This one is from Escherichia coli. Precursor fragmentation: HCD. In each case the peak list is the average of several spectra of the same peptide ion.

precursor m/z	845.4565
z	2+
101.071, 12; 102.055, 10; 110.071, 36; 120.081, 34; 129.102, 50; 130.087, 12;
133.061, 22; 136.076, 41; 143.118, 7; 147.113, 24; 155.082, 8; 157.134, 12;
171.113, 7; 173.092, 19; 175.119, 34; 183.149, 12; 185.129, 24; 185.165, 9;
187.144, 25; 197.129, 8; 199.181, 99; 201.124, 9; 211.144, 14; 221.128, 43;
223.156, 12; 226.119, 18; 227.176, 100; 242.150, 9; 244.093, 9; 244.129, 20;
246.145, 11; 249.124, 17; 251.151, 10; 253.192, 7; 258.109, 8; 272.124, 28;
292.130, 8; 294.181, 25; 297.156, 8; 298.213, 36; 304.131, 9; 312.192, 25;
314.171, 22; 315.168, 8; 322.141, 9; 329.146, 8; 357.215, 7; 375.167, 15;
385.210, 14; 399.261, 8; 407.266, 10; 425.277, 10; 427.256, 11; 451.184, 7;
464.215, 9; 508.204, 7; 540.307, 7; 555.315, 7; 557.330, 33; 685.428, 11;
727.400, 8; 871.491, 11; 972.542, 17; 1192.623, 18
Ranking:
* LLAEAGYTADKPLTIN (high, 99%)
Mods: none; Theoretical neutral mass: 1688.8985 Da; Intensity explained: 53%; Bonds covered: 11 of 15; Protein: Periplasmic oligopeptide-binding protein OppA (oppA, P23843); Protein positions: 373-388; Species: Escherichia coli; Order taken from the database: A9-D10, P12-T14
Ion assignments:
* 133.061 = y1
* 246.145 = y2
* 557.330 = y5
* 685.428 = y6
* 871.491 = y8
* 972.542 = y9
* 1192.623 = y11
* 227.176 = b2
* 298.213 = b3
* 427.256 = b4
* 555.315 = b6
* 540.307 = y5-17
* 199.181 = a2
* 399.261 = a4
* 258.109 = int. EAG
* 272.124 = int. AEA
* 292.130 = int. AGY
* 294.181 = int. PLT-18
* 304.131 = int. GYT-18
* 312.192 = int. PLT
* 314.171 = int. LAE
* 315.168 = int. ADK
* 322.141 = int. GYT
* 329.146 = int. AEAG
* 385.210 = int. LAEA
* 425.277 = int. PLTI
* 451.184 = int. YTAD
* 102.055 = imm E
* 136.076 = imm Y